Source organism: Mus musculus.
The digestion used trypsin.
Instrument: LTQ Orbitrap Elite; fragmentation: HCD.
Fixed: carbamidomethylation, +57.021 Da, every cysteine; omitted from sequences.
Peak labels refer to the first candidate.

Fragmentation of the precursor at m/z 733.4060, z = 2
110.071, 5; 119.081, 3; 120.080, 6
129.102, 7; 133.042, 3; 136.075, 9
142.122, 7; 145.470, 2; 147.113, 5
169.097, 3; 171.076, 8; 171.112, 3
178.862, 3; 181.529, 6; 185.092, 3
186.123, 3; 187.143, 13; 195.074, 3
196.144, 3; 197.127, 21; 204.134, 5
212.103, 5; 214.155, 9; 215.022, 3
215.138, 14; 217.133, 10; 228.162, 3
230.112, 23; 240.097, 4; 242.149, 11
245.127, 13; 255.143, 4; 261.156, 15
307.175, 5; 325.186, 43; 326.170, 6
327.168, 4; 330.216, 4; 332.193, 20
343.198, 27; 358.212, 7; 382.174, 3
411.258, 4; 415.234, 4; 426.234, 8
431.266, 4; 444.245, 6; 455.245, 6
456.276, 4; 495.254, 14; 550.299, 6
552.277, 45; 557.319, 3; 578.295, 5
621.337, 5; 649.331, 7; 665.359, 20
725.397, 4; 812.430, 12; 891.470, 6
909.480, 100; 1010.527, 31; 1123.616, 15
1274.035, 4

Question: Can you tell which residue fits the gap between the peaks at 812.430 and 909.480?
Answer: The spacing of 97.050 matches proline (P), whose residue mass is 97.053.

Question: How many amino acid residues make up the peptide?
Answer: A total of 14 residues.

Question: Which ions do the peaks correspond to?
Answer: 909.48 is y9+, 552.28 is y6+, 325.19 is b3-H2O+, 1010.53 is y10+, 343.20 is b3+, 230.11 is internal TQ, 197.13 is b2-H2O+, 332.19 is y4+, 665.36 is y7+, 1123.62 is y11+, 261.16 is y3+, 215.14 is b2+, 495.25 is y5+, 187.14 is a2+, 245.13 is internal PF, 812.43 is y8+, 242.15 is internal QL, 217.13 is internal PF-CO, 214.16 is internal QL-CO, 136.08 is imm. Y, 129.10 is y1-H2O+, 358.21 is internal PFI, 649.33 is internal PFIGYA, 120.08 is imm. F, 455.25 is y9++, 326.17 is b3-NH3+, 444.25 is internal TQLT, 212.10 is internal TQ-H2O, 147.11 is y1+, 204.13 is y2+, 578.30 is internal PFIGY, 415.23 is internal PFIG, 456.28 is b4+, 171.11 is internal IG, 186.12 is y2-H2O+

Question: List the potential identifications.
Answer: ITQLTPFIGYAGGK - 99%